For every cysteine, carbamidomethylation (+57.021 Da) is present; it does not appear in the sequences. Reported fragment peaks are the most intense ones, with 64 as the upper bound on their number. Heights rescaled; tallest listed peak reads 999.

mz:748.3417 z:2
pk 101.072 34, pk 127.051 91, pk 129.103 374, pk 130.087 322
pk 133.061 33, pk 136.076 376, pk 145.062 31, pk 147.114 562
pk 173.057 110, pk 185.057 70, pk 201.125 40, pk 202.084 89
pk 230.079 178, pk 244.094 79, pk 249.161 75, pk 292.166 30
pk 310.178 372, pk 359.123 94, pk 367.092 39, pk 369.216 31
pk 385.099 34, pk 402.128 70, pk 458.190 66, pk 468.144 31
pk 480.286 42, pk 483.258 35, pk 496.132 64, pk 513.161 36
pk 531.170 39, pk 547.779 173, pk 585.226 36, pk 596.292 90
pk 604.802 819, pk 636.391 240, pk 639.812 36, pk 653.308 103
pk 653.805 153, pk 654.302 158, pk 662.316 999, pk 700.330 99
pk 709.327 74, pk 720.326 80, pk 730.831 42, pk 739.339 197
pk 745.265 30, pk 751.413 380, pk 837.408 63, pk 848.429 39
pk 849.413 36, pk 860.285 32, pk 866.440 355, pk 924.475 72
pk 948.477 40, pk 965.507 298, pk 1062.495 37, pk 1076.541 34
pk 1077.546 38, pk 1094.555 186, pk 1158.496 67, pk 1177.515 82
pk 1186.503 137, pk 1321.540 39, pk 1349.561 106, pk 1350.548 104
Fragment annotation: 147.114 (y1 +K), 310.178 (y2 +Y), 480.286 (y4 +GL), 636.391 (y5 +R), 751.413 (y6 +D), 866.440 (y7 +D), 965.507 (y8 +V), 483.258 (y8 2+), 1094.555 (y9 +E), 547.779 (y9 2+), 604.802 (y10 2+ +N), 662.316 (y11 2+ +N(+0.98)), 173.057 (b2 +GD), 402.128 (b4 +N(+0.98)N), 531.170 (b5 +E), 745.265 (b7 +VD), 860.285 (b8 +D), 1186.503 (b11 +RGL), 1349.561 (b12 +Y), 129.103 (y1-H2O), 130.087 (y1-NH3), 292.166 (y2-H2O), 848.429 (y7-H2O), 849.413 (y7-NH3), 948.477 (y8-NH3), 1076.541 (y9-H2O), 596.292 (y10-NH3 2+), 653.308 (y11-H2O 2+), 653.805 (y11-NH3 2+), 385.099 (b4-NH3), 513.161 (b5-H2O), 145.062 (a2), 739.339 (parent-H2O 2+), 202.084 (int. N(+0.98)N-CO), 230.079 (int. N(+0.98)N), 244.094 (int. NE), 359.123 (int. N(+0.98)NE), 458.190 (int. N(+0.98)NEV), 136.076 (imm Y), 654.302 (y11-NH3 2+ isotope), 1077.546 (y9-H2O isotope)
Likeliest peptide: GDN(+0.98)NEVDDRGLYK
Conf.: high
Alternatives: GDNN(+0.98)EVDDRGLYK (very low)
The peaks do not settle the modification site.
Modified residues: deamidation on N3
Molecular formula: C61H94N18O26
Monoisotopic mass: 1494.6587 Da
Error: +6.8 ppm
Matched intensity: 85%
Bonds covered: 10 of 12
Source protein: Signal peptidase complex catalytic subunit SEC11C (SEC11C, Q9BY50)
Protein's organism: Homo sapiens
Order not shown by the fragments: G1-D2, G10-L11

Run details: The sample originates from Homo sapiens. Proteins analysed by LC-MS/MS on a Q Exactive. Sample conditions: method: Q Exactive, LC-MS/MS. Enzymatic digestion was performed using trypsin. Peptide fragmentation: HCD.